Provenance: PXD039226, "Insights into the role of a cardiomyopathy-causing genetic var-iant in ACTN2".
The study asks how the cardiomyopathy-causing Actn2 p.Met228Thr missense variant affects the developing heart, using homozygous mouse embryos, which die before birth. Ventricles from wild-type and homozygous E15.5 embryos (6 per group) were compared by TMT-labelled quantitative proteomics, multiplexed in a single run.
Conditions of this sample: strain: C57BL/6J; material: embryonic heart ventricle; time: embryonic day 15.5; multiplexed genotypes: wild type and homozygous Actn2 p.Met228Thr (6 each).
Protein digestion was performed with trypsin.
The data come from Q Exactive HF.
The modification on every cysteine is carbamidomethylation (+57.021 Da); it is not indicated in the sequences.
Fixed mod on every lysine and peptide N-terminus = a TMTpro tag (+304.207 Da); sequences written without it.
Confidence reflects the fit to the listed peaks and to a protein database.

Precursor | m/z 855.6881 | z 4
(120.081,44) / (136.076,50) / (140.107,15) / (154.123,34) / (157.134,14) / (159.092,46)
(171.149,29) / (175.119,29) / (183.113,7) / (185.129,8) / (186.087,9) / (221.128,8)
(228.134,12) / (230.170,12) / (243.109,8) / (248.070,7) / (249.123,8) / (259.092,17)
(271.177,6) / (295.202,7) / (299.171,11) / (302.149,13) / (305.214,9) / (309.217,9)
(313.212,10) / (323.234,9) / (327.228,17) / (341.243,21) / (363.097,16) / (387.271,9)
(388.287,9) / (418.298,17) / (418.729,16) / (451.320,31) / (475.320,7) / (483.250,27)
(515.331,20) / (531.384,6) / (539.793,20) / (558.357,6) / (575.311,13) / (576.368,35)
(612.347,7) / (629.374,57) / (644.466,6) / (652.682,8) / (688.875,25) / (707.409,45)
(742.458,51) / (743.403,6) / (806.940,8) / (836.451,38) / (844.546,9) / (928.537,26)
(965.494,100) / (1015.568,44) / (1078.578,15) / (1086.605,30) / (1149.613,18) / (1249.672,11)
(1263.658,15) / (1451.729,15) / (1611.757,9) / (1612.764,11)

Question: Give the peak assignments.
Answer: {"175.119": "y1 +R", "387.271": "y3 +VI", "515.331": "y5 +GA", "629.374": "y6 +N", "742.458": "y7 +I", "928.537": "y8 +W", "1015.568": "y9 +S", "1086.605": "y10 +A", "1249.672": "y11 +Y", "1451.729": "y13 +SD", "1611.757": "y14 +C", "418.298": "b1 +L", "475.320": "b2 +G", "576.368": "b3 +T", "707.409": "b4 +M", "836.451": "b5 +E", "965.494": "b6 +E", "1078.578": "b7 +L", "1149.613": "b8 +A", "1263.658": "b9 +N", "271.177": "y2-NH3", "612.347": "y6-NH3", "558.357": "b3-H2O", "157.134": "int(LA-CO)", "185.129": "int(LA)", "186.087": "int(AN)", "221.128": "int(TF-CO)", "228.134": "int(NL)", "243.109": "int(NGA)", "248.070": "int(CS)", "249.123": "int(TF)", "259.092": "int(EE)", "299.171": "int(LAN)", "363.097": "int(CSD)", "120.081": "F immonium", "136.076": "Y immonium", "159.092": "W immonium", "305.214": "tag ion", "1612.764": "y14 isotope"}

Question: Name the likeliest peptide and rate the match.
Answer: LGTMEELANLATFLCSDYASWINGAVIR
Estimated probability: 99%

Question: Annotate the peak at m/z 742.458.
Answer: The peak at m/z 742.458 is y7: the last 7 residues (INGAVIR), charge 1+.

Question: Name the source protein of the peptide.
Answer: 2,4-dienoyl-CoA reductase [(3E)-enoyl-CoA-producing], mitochondrial (Decr1, Q9CQ62), residues 271 to 298.

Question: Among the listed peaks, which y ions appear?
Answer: y1, y3, y5, y6, y7, y8, y9, y10, y11, y13 and y14.